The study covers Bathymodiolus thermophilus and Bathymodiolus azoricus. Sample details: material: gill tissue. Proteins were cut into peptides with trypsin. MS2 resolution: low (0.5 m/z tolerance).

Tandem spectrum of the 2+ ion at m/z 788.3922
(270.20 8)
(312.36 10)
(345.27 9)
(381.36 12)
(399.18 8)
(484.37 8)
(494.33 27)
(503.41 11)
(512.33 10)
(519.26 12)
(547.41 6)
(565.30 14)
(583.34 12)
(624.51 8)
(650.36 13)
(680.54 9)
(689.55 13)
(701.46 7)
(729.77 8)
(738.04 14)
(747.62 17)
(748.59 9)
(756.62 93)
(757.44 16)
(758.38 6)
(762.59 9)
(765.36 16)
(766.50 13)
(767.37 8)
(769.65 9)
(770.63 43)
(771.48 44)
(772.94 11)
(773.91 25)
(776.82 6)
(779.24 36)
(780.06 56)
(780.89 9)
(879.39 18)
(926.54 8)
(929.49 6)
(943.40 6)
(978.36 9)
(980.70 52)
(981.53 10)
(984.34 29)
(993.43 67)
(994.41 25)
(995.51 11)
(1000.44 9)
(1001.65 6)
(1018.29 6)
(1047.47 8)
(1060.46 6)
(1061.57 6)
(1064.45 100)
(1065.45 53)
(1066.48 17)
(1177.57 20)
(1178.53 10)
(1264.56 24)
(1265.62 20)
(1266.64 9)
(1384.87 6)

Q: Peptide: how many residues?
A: Number of residues: 15.

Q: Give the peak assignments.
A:
345.27 y3
503.41 y5
650.36 y6
765.36 y7
879.39 y8
993.43 y9
1064.45 y10
1177.57 y11
1264.56 y12
689.55 y13 2+
738.04 y14 2+
399.18 b4
512.33 b5
583.34 b6
926.54 b9
270.20 y2-H2O
1047.47 y10-NH3
494.33 b5-H2O
565.30 b6-H2O
484.37 a5
779.24 precursor-H2O 2+
994.41 y9 isotope
1065.45 y10 isotope
1178.53 y11 isotope
1265.62 y12 isotope

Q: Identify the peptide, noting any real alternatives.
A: TPLSIANNDM(+15.99)SAGIR
Est. probability: 99%
Other contenders: none in contention

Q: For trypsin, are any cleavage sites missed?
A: Missed sites: 0.

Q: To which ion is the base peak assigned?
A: m/z 1064.45 is assigned as y10, that is, the last 10 residues (ANNDMSAGIR), charge 1+.

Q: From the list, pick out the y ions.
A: y3, y5, y6, y7, y8, y9, y10, y11, y12, y13 and y14.

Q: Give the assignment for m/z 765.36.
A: m/z 765.36 represents y7, namely the last 7 residues (DMSAGIR), charge 1+.